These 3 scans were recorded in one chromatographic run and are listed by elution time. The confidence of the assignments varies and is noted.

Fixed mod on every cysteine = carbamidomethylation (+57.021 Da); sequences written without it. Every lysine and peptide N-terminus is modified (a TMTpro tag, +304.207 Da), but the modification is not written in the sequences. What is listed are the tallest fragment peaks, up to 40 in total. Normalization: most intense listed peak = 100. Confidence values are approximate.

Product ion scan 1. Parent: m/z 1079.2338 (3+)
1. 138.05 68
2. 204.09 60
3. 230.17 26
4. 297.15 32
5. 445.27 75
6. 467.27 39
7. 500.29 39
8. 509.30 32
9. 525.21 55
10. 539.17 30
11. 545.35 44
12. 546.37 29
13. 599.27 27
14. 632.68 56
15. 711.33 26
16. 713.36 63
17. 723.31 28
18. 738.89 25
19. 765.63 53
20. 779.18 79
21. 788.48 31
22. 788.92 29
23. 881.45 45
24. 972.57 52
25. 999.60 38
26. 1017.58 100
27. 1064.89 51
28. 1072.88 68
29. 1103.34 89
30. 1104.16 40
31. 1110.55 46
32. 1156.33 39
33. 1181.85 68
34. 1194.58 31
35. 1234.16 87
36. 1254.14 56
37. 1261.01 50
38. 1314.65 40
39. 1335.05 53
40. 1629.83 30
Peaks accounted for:
  713.36 y7
  881.45 y9 +PA
  1110.55 y12 +ATG
  546.37 b3 +AVA
  788.48 b5 +IE
  1017.58 b7 +TQ
  599.27 y6-NH3
  999.60 b7-H2O
Likeliest peptide: AVAIETQPAQ[Deamidated]GELDAVARATGPAPGPTGER (low)
Precursor neutral mass: 3234.680 Da

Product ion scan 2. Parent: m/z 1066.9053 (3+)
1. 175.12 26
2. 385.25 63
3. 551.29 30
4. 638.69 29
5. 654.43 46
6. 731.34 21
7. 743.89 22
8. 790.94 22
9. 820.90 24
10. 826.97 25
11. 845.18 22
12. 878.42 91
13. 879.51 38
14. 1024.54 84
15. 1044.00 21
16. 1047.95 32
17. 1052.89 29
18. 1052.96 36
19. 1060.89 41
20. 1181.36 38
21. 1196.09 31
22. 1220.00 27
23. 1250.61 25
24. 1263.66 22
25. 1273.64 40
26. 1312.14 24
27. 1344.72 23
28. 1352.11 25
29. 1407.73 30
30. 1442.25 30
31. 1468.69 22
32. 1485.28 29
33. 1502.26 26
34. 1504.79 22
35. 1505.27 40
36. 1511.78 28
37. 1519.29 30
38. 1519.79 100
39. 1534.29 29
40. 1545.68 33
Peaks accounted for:
  175.12 y1 +R
  385.25 y3 +PL
  654.43 y6 +GIV
  1407.73 b20²⁺
  1060.89 precursor-H2O³⁺
Likeliest peptide: SEPTQALELTEDDIKEDGIVPLR, carrying a sodium ion in place of a proton (+21.982 Da) at an undetermined site (very low)
Precursor neutral mass: 3197.694 Da

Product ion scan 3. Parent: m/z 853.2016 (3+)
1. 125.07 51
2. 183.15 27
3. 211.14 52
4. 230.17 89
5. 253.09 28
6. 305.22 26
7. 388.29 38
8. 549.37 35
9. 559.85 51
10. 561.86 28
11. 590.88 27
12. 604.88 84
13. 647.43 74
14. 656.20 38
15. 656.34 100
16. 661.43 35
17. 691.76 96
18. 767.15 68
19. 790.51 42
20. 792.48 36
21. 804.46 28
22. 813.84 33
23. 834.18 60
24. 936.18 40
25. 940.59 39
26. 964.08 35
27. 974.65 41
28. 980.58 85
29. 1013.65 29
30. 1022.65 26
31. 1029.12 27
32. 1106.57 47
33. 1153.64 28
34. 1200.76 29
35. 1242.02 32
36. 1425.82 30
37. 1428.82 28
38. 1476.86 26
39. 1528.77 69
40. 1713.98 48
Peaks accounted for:
  974.65 y6
  604.88 b5²⁺
  661.43 b6²⁺ +L
  792.48 b8²⁺ +FD
  305.22 cleaved tag
Likeliest peptide: LNKPFLFDTKPLIV (low)
Precursor neutral mass: 2556.583 Da

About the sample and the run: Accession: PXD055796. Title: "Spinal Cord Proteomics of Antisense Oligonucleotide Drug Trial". Origin (species): Homo sapiens. Experimental condition: run type: fraction series; material: spinal cord tissue; extract: high-pH reversed-phase peptide fraction; fraction: 55. The proteins underwent trypsin digestion. These are HCD spectra acquired on Orbitrap Astral.